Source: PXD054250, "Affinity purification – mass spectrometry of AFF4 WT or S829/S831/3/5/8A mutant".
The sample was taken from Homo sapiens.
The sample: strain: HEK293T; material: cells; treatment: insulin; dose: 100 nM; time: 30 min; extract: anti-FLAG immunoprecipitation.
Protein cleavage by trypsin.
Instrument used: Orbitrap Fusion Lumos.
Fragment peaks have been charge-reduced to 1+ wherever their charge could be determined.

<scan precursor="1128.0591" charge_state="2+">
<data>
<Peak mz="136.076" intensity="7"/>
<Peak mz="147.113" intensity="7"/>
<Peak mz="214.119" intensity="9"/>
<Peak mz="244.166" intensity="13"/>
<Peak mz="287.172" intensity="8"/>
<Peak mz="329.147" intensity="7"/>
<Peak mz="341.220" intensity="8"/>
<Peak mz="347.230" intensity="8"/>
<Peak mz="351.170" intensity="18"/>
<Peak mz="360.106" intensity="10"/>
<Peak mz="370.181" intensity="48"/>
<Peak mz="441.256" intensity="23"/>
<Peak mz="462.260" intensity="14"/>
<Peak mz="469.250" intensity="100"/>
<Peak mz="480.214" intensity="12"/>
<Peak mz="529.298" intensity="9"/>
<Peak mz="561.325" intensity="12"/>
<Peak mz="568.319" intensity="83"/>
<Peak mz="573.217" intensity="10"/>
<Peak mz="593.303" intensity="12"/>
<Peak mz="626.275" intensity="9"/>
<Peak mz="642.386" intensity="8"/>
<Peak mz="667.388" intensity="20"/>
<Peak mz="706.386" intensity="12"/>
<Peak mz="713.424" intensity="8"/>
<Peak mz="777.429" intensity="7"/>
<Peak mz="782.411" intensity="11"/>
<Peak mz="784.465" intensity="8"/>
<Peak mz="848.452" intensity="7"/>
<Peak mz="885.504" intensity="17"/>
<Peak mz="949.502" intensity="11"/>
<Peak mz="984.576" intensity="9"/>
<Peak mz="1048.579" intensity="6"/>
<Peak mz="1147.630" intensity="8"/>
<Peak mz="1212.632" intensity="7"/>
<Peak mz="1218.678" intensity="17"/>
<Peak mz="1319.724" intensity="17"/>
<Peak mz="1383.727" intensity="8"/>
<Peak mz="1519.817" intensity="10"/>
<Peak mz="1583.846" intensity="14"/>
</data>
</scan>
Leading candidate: GGVDDEVSLTAYVTAALLEM(+15.99)GK
Estimated confidence: near certain, 99%
PTMs: oxidation on M20 | Calculated monoisotopic mass: 2254.1039 Da | Precursor mass error: -0.1 ppm | Backbone bonds with an ion: 14 of 21 | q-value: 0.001 | Order taken from the database: G1-V3, D5-E6, S8-L9, T10-Y12, M20-G21
Fragment annotation: 136.076 imm Y; 147.113 y1; 214.119 b3; 287.172 y3-CH4SO; 329.147 b4; 351.170 y3; 360.106 internal DDE; 480.214 y4; 529.298 y5-CH4SO; 573.217 b6; 593.303 y5; 642.386 y6-CH4SO; 706.386 y6; 713.424 y7-CH4SO; 777.429 y7; 784.465 y8-CH4SO; 848.452 y8; 885.504 y9-CH4SO; 949.502 y9; 984.576 y10-CH4SO; 1048.579 y10; 1218.678 y12-CH4SO; 1319.724 y13-CH4SO; 1383.727 y13; 1583.846 y15